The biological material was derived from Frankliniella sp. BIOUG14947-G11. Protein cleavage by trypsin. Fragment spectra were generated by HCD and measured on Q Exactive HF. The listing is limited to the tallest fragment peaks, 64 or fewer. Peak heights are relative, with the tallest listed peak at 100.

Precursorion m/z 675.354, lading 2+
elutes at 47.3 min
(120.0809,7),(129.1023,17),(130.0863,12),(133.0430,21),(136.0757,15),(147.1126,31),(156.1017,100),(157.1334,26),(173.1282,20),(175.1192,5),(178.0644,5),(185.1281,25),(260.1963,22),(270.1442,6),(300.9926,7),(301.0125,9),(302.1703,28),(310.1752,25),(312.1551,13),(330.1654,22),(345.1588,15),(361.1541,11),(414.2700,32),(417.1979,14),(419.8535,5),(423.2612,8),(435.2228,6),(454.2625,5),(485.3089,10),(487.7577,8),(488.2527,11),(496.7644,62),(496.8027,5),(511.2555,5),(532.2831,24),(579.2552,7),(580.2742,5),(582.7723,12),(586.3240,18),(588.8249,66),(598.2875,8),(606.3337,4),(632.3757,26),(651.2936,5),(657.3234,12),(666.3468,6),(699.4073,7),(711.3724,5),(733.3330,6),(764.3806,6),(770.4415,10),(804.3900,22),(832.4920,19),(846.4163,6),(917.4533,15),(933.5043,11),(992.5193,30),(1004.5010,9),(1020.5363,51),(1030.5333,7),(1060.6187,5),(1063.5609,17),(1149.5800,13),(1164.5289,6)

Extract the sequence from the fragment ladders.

From precursor m/z 675.354 and charge 2+, the neutral mass comes to 1348.693 Da.

Here is the y series, read from the C-terminus and starting from water plus a proton (19.018):
y1 147.1126: +128.0948 = K
y2 310.1752: +163.0626 = Y
y3 423.2612: +113.0860 = L/I
y4 586.3240: +163.0628 = Y
y5 699.4073: +113.0833 = L/I
y6 770.4415: +71.0342 = A
y7 933.5043: +163.0628 = Y
y8 1020.5363: +87.0320 = S
y9 1149.5800: +129.0437 = E
The whole peptide (MH+) lies 200.12 above the last y ion, matching possibly L/I + S, or T + V (order not shown)

In the b series, reading runs from the N-terminus and begins at a proton (1.007):
b 330.1654: +329.1581 = a gap (residues unknown)
b 417.1979: +87.0325 = S
b 651.2936: +234.0957 = possibly A + Y, or F + S, or H + P (order not shown)
b 764.3806: +113.0870 = L/I

These singly charged ions give only part of the sequence: {200.12}ESYALYLYK. L = Leu or Ile.

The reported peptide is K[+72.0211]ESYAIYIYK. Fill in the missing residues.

Gap 200.12 -> K[+72.0211] (200.116)
The whole peptide comes to 1348.691 Da, against 1348.693 measured.

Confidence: good
Fragment assignments:
129.1023 → y_1-H2O
130.0863 → y_1-NH3
136.0757 → imm. Y
147.1126 → y_1
173.1282 → a_1
302.1703 → a_2
310.1752 → y_2
312.1551 → b_2-H2O
330.1654 → b_2
417.1979 → b_3
423.2612 → y_3
435.2228 → internal SYAI
511.2555 → internal YAIY
586.3240 → y_4
651.2936 → b_5
666.3468 → p-H2O++
699.4073 → y_5
764.3806 → b_6
770.4415 → y_6
933.5043 → y_7
1020.5363 → y_8
1149.5800 → y_9